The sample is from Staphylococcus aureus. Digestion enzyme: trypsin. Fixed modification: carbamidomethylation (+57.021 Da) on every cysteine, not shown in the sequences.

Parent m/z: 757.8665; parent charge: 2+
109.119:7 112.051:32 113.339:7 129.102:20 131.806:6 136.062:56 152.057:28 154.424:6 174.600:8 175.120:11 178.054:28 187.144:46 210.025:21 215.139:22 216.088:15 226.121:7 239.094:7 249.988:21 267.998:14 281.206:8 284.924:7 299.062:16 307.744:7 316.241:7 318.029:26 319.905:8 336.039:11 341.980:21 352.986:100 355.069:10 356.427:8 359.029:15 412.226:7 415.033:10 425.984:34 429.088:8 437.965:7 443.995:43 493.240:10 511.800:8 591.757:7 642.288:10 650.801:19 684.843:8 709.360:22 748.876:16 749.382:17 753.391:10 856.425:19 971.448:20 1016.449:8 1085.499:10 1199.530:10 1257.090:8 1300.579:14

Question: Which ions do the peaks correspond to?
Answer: y1 +R 175.120; y5 709.360; y6 +F 856.425; y7 +D 971.448; y8 +N 1085.499; y9 +N 1199.530; y10 +T 1300.579; y10²⁺ 650.801; b2 +TL 215.139; y9-NH3²⁺ 591.757; y10-NH3²⁺ 642.288; b4-H2O 412.226; a2 187.144

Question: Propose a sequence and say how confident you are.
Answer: TLTNNDFNEYKR (prob. 99%)